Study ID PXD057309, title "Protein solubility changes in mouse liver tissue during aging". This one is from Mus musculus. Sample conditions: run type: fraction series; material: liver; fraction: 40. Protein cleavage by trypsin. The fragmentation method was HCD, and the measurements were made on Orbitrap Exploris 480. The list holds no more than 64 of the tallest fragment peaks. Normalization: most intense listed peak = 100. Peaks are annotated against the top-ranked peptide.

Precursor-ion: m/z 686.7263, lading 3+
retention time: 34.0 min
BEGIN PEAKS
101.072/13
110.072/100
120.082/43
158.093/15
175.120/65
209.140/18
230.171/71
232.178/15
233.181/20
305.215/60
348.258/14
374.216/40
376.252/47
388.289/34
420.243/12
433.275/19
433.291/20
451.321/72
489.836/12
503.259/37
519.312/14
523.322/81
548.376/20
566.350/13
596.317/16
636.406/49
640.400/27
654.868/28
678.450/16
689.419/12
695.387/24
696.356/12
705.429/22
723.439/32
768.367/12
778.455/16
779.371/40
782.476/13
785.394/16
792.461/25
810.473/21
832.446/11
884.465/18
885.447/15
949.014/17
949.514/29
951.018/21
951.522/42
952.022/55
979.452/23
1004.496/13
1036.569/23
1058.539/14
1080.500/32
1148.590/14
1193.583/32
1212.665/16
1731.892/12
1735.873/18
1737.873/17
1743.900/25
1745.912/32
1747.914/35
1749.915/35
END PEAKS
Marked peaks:
immonium Q: 101.072
immonium F: 120.082
y(1)-17: 158.093
y(1): 175.120
tag ion: 305.215
y(3): 374.216
b(1): 433.275
b(2)(2+): 433.291
b(3)(2+): 489.836
y(4): 503.259
b(6)(2+): 640.400
b(8)(2+): 778.455
y(6): 779.371
y(8): 979.452
y(9): 1080.500
y(10): 1193.583
Possible sequences:
#1 (+304.21)-QK(+304.21)LTAEFEEAQR (99%)
Modified residues: a TMTpro tag on the N-terminus and a TMTpro tag on K2
Error: +8.2 ppm
Intensity explained: 28%
Cleavages seen: 8 of 11
Source protein: Ribosome-binding protein 1 (Rrbp1, Q99PL5)
Observed mass: 2057.157 Da
Order taken from the database: A5-E6, F7-E8, A10-Q11